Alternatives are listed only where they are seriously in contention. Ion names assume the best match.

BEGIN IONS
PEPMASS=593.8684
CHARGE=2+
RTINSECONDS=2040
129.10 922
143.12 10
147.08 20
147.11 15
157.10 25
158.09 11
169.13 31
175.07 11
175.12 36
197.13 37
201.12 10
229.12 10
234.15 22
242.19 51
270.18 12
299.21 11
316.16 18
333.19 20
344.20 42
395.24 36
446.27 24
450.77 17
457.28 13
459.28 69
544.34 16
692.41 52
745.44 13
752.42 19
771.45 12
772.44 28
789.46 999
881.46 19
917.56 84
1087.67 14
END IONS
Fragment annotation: 129.10 [a2], 157.10 [b2], 158.09 [y1-NH3], 169.13 [PV-CO internal], 175.12 [y1], 197.13 [PV internal], 242.19 [a3], 270.18 [b3], 299.21 [GIK internal], 316.16 [y3-NH3], 333.19 [y3], 344.20 [PVF internal], 395.24 [y7²⁺], 446.27 [y4], 450.77 [y8-NH3²⁺], 457.28 [PVFI internal], 459.28 [y8²⁺], 544.34 [y10²⁺], 692.41 [y6], 771.45 [y7-H2O], 772.44 [y7-NH3], 789.46 [y7], 917.56 [y8], 1087.67 [y10]
Leading candidate: VGIKPVFITGR
Est. probability: 65%
Also possible: VGIKPVFLTGR (35%)
The sequence fits with Ile and with Leu.
Precursor neutral mass: 1185.722 Da

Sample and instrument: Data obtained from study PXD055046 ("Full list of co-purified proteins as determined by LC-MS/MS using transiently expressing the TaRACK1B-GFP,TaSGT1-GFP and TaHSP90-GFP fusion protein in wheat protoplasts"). Taxonomy: Triticum aestivum. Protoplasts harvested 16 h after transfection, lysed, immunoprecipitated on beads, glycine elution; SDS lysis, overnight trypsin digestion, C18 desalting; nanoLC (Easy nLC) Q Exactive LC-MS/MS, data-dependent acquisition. The sample: material: protoplasts; genotype: transient expression of TaSGT1-GFP; treatment: bait TaSGT1-GFP; time: 16 h after transfection; extract: immunoprecipitation eluate. Proteolysis: trypsin. Fragmentation | HCD.